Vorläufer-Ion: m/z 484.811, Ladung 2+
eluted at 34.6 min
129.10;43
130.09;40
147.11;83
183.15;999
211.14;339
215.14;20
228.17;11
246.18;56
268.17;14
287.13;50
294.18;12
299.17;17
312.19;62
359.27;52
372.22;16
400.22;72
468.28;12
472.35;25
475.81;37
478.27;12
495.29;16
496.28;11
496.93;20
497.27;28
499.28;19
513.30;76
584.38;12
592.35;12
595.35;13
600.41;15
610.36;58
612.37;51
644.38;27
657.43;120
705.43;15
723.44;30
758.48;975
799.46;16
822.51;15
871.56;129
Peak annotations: 129.10 = y1-H2O, 130.09 = y1-NH3, 147.11 = y1, 183.15 = a2, 211.14 = b2, 215.14 = internal-IT, 228.17 = y2-H2O, 246.18 = y2, 287.13 = internal-TGQ, 294.18 = b3-H2O, 299.17 = internal-GQI, 312.19 = b3, 359.27 = y3, 400.22 = internal-ITGQ, 472.35 = y4, 475.81 = precursor-H2O++, 497.27 = b5, 592.35 = b6-H2O, 600.41 = y5, 610.36 = b6, 657.43 = y6, 705.43 = b7-H2O, 723.44 = b7, 758.48 = y7, 822.51 = b8, 871.56 = y8
Sequence: PITGQIIVK (near certain, 99%)
Modified residues: none
Molecular formula: C45H81N11O12
Species: Homo sapiens
Neutral mass: 967.607 Da
Stretches of unproven order: none

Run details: Species: Homo sapiens. Tandem mass spectra were obtained by HCD.